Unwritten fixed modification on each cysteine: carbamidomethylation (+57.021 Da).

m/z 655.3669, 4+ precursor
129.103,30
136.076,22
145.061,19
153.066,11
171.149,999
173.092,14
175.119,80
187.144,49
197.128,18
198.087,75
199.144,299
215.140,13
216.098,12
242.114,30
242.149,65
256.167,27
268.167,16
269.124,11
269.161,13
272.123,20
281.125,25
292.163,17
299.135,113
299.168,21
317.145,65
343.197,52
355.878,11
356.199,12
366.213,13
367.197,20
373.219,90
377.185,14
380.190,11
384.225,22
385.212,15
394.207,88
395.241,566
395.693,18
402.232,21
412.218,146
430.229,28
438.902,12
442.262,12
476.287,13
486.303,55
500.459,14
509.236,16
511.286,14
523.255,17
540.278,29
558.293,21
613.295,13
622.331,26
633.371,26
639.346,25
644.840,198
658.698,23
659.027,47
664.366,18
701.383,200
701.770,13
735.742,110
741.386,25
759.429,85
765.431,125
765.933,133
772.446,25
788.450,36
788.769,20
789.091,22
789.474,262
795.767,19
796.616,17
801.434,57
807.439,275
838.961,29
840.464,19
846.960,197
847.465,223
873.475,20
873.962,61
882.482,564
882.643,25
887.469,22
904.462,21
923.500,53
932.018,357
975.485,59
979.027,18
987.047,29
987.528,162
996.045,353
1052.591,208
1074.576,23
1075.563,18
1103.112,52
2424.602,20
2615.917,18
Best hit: VVGSATLQVAYKLGNNVDFRIPTR 99%
Monoisotopic mass: 2617.4340 Da; Precursor mass error: +1.7 ppm; Intensity explained: 82%; Backbone bonds with an ion: 17 of 23; From protein: Collagen alpha-1(IX) chain (COL9A1, P20849); Protein positions: 77-100; Protein's organism: Homo sapiens; Observed mass: 2617.438 Da
Interpreted peaks: {"imm Y": 136.076, "internal GS": 145.061, "a2": 171.149, "internal AT": 173.092, "y1": 175.119, "internal TL-CO": 187.144, "internal TL-H2O": 197.128, "internal GSA-H2O": 198.087, "b2": 199.144, "internal TL": 215.140, "internal GSA": 216.098, "internal LQ": 242.149, "b3": 256.167, "internal GSAT": 317.145, "b4": 343.197, "y3": 373.219, "y6(2+)": 395.241, "y11(3+)": 430.229, "internal AYKL": 476.287, "y4": 486.303, "y11(2+)": 644.840, "y17(3+)": 664.366, "y12(2+)": 701.383, "y19(3+)": 735.742, "y20(3+)": 759.429, "y13(2+)": 765.431, "y13(2+) iso1": 765.933, "y6-NH3": 772.446, "y6": 789.474, "y22(3+)": 807.439, "y23(3+)": 840.464, "y14(2+)": 846.960, "y14(2+) iso1": 847.465, "y15-H2O(2+)": 873.475, "y15-NH3(2+)": 873.962, "y15(2+)": 882.482, "y7-NH3": 887.469, "y16-NH3(2+)": 923.500, "y16(2+)": 932.018, "y17-H2O(2+)": 987.047, "y17-NH3(2+)": 987.528, "y17(2+)": 996.045, "y18(2+)": 1052.591, "y19(2+)": 1103.112}

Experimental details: Taxon: Homo sapiens. The proteins underwent trypsin digestion. Fragmentation: HCD.